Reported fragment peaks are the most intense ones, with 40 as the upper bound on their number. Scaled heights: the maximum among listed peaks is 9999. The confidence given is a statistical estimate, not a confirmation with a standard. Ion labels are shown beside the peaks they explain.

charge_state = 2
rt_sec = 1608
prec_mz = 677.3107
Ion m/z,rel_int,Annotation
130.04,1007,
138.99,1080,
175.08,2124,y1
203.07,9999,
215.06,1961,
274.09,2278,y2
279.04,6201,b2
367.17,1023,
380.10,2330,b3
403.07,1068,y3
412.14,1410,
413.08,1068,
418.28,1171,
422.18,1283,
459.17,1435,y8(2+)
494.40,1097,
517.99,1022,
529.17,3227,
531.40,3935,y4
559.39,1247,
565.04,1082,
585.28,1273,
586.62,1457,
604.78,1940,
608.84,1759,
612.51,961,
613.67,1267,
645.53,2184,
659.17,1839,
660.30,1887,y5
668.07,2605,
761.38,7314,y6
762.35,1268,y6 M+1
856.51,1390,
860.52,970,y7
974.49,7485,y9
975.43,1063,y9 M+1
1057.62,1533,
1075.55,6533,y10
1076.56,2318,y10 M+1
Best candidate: M[Oxidation]MTGGVTEQEVR
Posterior probability: 65%
Runners-up: MM[Oxidation]TGGVTEQEVR (35%)
Too few site-determining ions to place the modification firmly.
Source protein: Carbamoyl phosphate synthase large chain (carB, A0A7Y7QRS0) | Position in protein: 529-540

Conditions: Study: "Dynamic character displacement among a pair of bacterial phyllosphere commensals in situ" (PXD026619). Organisms in this study: Rhizobium sp. Leaf68 and Sphingomonas sp. Leaf257. Protease for the digest: trypsin. Acquisition: HCD on Orbitrap Fusion. MS2 resolution: low (0.5 m/z tolerance).